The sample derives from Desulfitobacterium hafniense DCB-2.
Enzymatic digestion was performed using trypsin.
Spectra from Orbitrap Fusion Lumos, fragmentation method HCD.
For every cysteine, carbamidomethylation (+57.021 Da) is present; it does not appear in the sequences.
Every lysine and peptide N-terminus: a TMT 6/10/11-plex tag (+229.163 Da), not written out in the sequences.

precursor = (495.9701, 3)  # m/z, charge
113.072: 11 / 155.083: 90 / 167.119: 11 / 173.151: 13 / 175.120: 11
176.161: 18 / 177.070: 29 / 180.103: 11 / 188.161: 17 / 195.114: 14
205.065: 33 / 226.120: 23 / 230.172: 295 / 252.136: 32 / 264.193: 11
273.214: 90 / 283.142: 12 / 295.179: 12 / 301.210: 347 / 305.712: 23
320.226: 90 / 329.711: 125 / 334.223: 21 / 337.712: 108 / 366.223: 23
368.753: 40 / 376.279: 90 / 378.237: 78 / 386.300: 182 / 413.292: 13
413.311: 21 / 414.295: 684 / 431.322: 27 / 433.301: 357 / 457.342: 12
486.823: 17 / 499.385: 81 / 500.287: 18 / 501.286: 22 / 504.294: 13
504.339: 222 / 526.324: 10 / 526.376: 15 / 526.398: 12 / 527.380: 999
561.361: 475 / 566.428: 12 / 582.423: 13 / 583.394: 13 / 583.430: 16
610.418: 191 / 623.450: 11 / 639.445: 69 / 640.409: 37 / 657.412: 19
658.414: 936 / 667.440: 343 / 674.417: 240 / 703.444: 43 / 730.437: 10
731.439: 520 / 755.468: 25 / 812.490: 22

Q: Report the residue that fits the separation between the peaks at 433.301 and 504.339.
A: Subtraction gives 71.038, which matches the residue mass of alanine (A) (71.037).

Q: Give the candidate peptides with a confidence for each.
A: AILM[Oxidation]GPPGAGK (prob. 99%)

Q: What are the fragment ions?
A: int. GP 155.083 | int. PP-CO 167.119 | int. M[Oxidation]G-CO 177.070 | int. PP 195.114 | int. M[Oxidation]G 205.065 | int. PGA 226.120 | cleaved tag 230.172 | int. GPP 252.136 | a1 273.214 | int. PGAG 283.142 | b1 301.210 | y5²⁺ 329.711 | y1 376.279 | y6²⁺ 378.237 | a2 386.300 | b2 414.295 | y2 433.301 | a3 499.385 | y3 504.339 | b3 527.380 | y4 561.361 | b4-CH4SO 610.418 | y5 658.414 | b5-CH4SO 667.440 | b4 674.417 | a5 703.444 | b5 731.439 | y6 755.468 | y7 812.490

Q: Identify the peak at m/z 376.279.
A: m/z 376.279 is y1: the last residue (K), charge 1+.

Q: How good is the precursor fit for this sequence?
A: m/z (calc) = 495.9670; error = +6.3 ppm.

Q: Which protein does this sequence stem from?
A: Adenylate kinase (adk, B8G1Y7), residues 3 to 13.

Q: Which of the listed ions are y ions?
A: y1, y2, y3, y4, y5, y6 and y7.